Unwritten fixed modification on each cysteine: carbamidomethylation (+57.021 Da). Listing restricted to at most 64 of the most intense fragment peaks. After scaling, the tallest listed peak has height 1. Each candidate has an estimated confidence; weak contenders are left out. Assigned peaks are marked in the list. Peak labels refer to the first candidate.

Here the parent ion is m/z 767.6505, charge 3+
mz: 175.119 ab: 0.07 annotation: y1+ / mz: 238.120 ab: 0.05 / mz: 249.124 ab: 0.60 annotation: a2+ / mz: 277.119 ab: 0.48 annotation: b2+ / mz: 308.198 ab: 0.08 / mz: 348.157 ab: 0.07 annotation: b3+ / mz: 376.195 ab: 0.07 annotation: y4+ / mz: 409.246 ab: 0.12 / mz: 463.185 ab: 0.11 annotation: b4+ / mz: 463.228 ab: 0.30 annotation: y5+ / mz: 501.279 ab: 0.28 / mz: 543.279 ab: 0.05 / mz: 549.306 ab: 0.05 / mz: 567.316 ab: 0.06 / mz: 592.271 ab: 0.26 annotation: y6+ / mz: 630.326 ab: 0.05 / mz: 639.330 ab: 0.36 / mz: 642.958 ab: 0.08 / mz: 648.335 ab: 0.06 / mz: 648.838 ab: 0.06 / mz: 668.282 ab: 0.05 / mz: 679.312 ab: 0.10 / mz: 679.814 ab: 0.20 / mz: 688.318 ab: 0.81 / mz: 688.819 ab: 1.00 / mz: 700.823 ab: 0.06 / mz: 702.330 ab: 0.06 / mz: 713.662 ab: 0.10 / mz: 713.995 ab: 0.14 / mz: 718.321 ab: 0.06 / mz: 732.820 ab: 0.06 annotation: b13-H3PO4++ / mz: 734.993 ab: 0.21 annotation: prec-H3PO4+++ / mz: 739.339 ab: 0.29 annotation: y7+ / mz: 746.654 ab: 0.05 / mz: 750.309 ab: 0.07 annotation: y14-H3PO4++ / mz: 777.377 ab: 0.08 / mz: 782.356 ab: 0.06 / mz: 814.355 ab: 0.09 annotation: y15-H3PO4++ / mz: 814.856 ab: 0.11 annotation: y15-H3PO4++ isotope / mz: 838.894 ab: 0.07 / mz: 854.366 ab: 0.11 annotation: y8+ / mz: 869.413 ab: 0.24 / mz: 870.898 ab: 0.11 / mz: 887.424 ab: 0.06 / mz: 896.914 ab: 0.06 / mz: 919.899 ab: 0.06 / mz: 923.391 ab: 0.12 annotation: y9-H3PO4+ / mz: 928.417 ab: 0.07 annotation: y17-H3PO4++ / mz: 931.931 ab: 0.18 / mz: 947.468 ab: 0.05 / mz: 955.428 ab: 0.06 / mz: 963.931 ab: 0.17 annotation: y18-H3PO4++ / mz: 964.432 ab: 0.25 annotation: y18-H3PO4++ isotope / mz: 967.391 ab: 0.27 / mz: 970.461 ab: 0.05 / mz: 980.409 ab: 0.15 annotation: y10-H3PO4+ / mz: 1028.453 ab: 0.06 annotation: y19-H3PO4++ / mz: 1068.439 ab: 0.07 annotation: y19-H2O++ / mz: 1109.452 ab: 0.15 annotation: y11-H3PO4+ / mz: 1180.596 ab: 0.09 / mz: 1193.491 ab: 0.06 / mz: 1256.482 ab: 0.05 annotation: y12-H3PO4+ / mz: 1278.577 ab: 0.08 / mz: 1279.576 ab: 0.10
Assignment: FEADLKDKM[+15.9949]EGS[+79.9663]DFESSGGR
Match confidence: 0.99
Modifications: oxidation on M9 and phosphorylation on S12
Calculated mass: 2299.9304 Da
Residues the ladder does not order: F1-E2, L5-S12, S17-G19

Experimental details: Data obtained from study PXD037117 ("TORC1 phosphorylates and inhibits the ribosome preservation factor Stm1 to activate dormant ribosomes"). Organisms in this study: Saccharomyces cerevisiae and Homo sapiens. Experimental condition: extract: phosphopeptides (Fe(III)-IMAC enrichment). Data acquired on Orbitrap Fusion Lumos.